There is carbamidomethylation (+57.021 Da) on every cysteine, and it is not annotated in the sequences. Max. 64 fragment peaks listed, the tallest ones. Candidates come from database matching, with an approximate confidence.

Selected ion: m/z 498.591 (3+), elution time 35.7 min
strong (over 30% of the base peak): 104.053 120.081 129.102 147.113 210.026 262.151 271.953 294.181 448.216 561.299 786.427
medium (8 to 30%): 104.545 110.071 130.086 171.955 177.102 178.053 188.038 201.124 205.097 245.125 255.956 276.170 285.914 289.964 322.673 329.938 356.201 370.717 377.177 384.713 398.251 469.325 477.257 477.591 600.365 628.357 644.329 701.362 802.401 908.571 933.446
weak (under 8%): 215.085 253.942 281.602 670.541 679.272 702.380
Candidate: RIGAVMTGM(ox)IADSR
Certainty: very high, 99%
PTMs: oxidation on M9
Elemental formula: C60H108N20O20S2
Explained intensity: 40%
Bond coverage: 7 of 13
Observed mass: 1492.751 Da
Order taken from the database: R1-A4, V5-M6, T7-G8, S13-R14
Annotated peaks: 262.15 -> y2, 448.22 -> y4, 561.30 -> y5, 104.05 -> imm. M, 786.43 -> b8, 628.36 -> b6, 802.40 -> y8-CH4SO, 356.20 -> b7-H2O 2+, 600.37 -> a6, 701.36 -> y7-CH4SO, 398.25 -> b4, 477.59 -> parent-CH4SO 3+ isotope, 933.45 -> y9-CH4SO, 477.26 -> parent-CH4SO 3+, 377.18 -> y3, 245.13 -> y2-NH3, 384.71 -> b8-H2O 2+

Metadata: Cleavage enzyme: trypsin. Instrument: Q Exactive; fragmentation: HCD.